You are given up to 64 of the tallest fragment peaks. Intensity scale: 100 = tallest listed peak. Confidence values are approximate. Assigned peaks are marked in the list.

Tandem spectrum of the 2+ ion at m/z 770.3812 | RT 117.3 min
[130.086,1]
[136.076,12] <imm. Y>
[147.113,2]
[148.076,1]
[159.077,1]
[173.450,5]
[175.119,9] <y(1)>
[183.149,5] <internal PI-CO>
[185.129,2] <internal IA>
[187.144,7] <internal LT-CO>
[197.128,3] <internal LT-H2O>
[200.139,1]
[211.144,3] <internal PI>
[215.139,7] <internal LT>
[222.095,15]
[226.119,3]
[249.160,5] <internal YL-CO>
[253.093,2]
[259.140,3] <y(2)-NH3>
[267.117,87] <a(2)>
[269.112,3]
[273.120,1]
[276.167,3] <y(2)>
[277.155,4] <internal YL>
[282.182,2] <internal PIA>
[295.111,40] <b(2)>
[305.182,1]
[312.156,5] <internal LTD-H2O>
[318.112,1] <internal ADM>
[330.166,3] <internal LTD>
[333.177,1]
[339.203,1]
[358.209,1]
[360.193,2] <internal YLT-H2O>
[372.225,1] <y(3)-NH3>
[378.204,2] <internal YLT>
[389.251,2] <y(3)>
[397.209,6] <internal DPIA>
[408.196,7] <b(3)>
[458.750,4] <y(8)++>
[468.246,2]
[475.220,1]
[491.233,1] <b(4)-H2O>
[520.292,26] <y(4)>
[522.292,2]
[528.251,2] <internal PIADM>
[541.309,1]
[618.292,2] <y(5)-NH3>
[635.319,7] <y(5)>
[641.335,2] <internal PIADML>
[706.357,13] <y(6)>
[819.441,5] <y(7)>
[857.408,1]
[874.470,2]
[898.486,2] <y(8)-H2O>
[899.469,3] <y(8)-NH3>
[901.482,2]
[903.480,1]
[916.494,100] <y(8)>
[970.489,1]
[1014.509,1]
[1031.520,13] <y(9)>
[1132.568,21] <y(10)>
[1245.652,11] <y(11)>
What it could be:
  MYLTDPIADMLTR 99%
Calculated monoisotopic mass: 1538.7473 Da | Precursor mass error: +0.4 ppm | Explained intensity: 88% | Bond coverage: 11 of 12 | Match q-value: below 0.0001 | Protein match: Small ribosomal subunit protein uS8 (rpsH, Q8RIH0) | Position in protein: 1-13 | Protein's organism: Fusobacterium nucleatum

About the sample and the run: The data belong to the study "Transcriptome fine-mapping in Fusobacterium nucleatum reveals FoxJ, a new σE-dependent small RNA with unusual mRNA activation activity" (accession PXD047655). organism=Fusobacterium nucleatum subsp. nucleatum ATCC 23726. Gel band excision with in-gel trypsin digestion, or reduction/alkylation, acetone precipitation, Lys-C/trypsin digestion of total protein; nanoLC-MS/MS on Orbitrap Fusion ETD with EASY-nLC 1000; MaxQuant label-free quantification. The sample: strain: ATCC 23726; material: cells; genome: NZ_CP028109.1. The sample was digested using trypsin. Data were collected with HCD fragmentation on Orbitrap Fusion.